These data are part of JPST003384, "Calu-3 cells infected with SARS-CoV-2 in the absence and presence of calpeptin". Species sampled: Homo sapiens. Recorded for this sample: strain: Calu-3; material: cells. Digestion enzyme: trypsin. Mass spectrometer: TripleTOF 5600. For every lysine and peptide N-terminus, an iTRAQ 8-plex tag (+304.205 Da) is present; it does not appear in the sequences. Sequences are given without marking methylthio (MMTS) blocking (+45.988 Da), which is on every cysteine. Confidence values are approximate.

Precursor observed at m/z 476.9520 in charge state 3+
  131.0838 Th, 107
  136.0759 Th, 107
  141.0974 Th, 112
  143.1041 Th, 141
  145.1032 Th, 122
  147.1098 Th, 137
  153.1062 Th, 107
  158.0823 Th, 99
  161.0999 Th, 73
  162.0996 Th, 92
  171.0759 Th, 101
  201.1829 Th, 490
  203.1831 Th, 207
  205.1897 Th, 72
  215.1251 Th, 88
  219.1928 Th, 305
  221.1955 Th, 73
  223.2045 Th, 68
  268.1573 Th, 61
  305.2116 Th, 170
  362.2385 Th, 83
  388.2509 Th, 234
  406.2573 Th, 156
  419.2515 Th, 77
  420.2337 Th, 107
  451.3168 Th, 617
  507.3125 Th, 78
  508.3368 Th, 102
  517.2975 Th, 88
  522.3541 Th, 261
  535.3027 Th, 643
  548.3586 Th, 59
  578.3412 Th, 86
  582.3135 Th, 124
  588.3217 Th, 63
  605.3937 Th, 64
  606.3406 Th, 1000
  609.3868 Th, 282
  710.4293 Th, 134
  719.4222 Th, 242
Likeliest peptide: TEALTSAK - 0.90
Molecular formula: C48[13C]14H109N15[15N]2O20 | Bonds covered: 7 of 7 | Measured neutral mass: 1427.834 Da | Stretches of unproven order: none
Fragment annotation:
  131.0838 Th, 107 ?
  136.0759 Th, 107 ?
  141.0974 Th, 112 ?
  143.1041 Th, 141 ?
  145.1032 Th, 122 ?
  147.1098 Th, 137 ?
  153.1062 Th, 107 ?
  158.0823 Th, 99 ?
  161.0999 Th, 73 ?
  162.0996 Th, 92 ?
  171.0759 Th, 101 ?
  201.1829 Th, 490 ?
  203.1831 Th, 207 ?
  205.1897 Th, 72 ?
  215.1251 Th, 88 ?
  219.1928 Th, 305 ?
  221.1955 Th, 73 ?
  223.2045 Th, 68 ?
  268.1573 Th, 61 ?
  305.2116 Th, 170 whole tag
  362.2385 Th, 83 ?
  388.2509 Th, 234 ?
  406.2573 Th, 156 b1
  419.2515 Th, 77 ?
  420.2337 Th, 107 ?
  451.3168 Th, 617 y1
  507.3125 Th, 78 a2
  508.3368 Th, 102 ?
  517.2975 Th, 88 b2-H2O
  522.3541 Th, 261 y2
  535.3027 Th, 643 b2
  548.3586 Th, 59 ?
  578.3412 Th, 86 a3
  582.3135 Th, 124 ?
  588.3217 Th, 63 b3-H2O
  605.3937 Th, 64 ?
  606.3406 Th, 1000 b3
  609.3868 Th, 282 y3
  710.4293 Th, 134 y4
  719.4222 Th, 242 b4